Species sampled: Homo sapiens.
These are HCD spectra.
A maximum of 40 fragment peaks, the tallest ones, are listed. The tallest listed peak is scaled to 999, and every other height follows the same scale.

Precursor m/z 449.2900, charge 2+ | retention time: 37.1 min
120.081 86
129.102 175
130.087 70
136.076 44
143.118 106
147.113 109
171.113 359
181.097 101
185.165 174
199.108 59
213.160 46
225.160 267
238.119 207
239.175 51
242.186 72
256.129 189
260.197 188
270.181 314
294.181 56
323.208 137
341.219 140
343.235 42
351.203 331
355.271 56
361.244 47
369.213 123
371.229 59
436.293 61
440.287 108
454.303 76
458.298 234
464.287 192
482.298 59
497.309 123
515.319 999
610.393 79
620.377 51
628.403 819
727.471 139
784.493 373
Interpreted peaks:
147.113,y1 +K
260.197,y2 +I
361.244,y3 +T
458.298,y4 +P
515.319,y5 +G
628.403,y6 +L
727.471,y7 +V
784.493,y8 +G
171.113,b2 +LG
270.181,b3 +V
440.287,b5 +LG
129.102,y1-H2O
130.087,y1-NH3
343.235,y3-H2O
497.309,y5-H2O
610.393,y6-H2O
620.377,b7-H2O
143.118,a2
242.186,a3
181.097,int(PT-H2O)
185.165,int(VL-CO)
199.108,int(PT)
213.160,int(VL)
238.119,int(GPT-H2O)
256.129,int(GPT)
369.213,int(LGPT)
Best candidate: LGVLGPTIK
Confidence: 0.99
Modified residues: none | Precursor error: -4.5 ppm | Cleavages seen: 8 of 8 | Protein: Glutaryl-CoA dehydrogenase, mitochondrial (GCDH, Q92947) | Position in protein: 103-111 | Taxon: Homo sapiens